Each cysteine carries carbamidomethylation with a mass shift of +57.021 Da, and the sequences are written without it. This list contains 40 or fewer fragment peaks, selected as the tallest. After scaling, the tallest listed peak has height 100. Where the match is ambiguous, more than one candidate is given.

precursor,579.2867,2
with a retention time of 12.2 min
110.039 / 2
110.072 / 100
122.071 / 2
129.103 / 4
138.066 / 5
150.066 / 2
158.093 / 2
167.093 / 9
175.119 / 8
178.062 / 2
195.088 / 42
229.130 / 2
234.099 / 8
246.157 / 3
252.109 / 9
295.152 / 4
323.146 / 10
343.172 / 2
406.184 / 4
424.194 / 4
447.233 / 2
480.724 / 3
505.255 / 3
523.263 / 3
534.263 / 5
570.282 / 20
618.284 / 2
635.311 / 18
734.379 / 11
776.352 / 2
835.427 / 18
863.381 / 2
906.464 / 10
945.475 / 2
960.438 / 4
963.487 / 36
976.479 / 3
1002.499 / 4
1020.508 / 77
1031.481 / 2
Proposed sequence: HGGATVTSSNAR
Probability correct: 99%
Chemical formula: C45H76N18O18
Calculated monoisotopic mass: 1156.5585 Da
Cleavages seen: 10 of 11
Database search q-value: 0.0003
Taxon: Bacillus amyloliquefaciens
Measured neutral mass: 1156.559 Da
Residues the ladder does not order: S9-N10
Assigned peaks: 110.072 immonium H; 1020.508 y11; 195.088 b2; 963.487 y10; 570.282 prec-H2O(2+); 835.427 y8; 635.311 y6; 734.379 y7; 323.146 b4; 906.464 y9; 167.093 a2; 252.109 b3; 175.119 y1; 234.099 b3-H2O; 534.263 y5; 1002.499 y11-H2O; 295.152 a4; 424.194 b5; 406.184 b5-H2O; 523.263 b6; 246.157 y2; 505.255 b6-H2O; 945.475 y10-H2O; 447.233 y4; 158.093 y1-NH3; 618.284 y6-NH3; 343.172 y3-NH3; 229.130 y2-NH3

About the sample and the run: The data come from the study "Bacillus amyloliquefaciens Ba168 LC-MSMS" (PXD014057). In terms of species, the sample is from Bacillus amyloliquefaciens. Recorded for this sample: strain: Ba168 (CGMCC 6462); material: culture supernatant proteins; medium: inorganic nitrogen medium (glucose, ammonium sulfate); time: 72 h; extract: ammonium sulfate precipitate, tryptic digest. Peptides were generated by digestion with trypsin. Instrument of acquisition: Q Exactive.